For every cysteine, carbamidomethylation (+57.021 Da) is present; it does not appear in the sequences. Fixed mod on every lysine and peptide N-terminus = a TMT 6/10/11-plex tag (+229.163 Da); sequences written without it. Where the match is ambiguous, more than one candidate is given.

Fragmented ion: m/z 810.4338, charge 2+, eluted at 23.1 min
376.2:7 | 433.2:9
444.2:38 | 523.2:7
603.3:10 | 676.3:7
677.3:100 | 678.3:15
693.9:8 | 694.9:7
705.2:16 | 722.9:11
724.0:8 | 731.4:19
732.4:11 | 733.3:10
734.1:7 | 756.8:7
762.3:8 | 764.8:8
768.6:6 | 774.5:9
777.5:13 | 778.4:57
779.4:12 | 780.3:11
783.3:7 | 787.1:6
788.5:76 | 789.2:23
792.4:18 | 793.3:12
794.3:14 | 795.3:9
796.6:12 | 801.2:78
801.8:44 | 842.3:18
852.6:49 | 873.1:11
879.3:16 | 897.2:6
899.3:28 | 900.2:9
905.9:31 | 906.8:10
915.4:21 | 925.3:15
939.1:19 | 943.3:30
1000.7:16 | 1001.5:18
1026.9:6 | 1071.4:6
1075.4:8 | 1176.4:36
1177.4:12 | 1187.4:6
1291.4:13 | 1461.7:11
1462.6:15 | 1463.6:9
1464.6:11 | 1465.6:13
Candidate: VDTCHTPFGK
Match confidence: near certain
Close rivals: none in contention
Modified residues: only the fixed ones
Matched intensity: 42%
Protein: DNA mismatch repair protein Msh6 (MSH6, P52701)
Peak annotations: y1 376.2 | y2 433.2 | y4 677.3 | y5 778.4 | y6 915.4 | y7 1075.4 | y8 1176.4 | y9 1291.4 | b2 444.2 | b4 705.2 | b5 842.3 | b6 943.3 | b8 1187.4 | b6-18 925.3 | prec-18^2 801.2 | y4 iso1 678.3 | y5 iso1 779.4 | y8 iso1 1177.4

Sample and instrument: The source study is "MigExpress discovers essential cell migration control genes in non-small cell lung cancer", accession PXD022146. organism=Homo sapiens. Proteomes of 54 non-small cell lung cancer cell lines, classed by measured migration speed, were profiled to find genes whose expression differs between fast- and slow-migrating cells. Cell lines were multiplexed with TMT10plex together with a pooled reference, and each plex was fractionated before LC-MS. Experimental condition: material: cultured cells (cell lysate); medium: RPMI with 10% FBS. The sample was digested using trypsin. Fragmentation by CID; spectra measured on Orbitrap Fusion Lumos. Expect fragment mass errors of up to 0.5 m/z.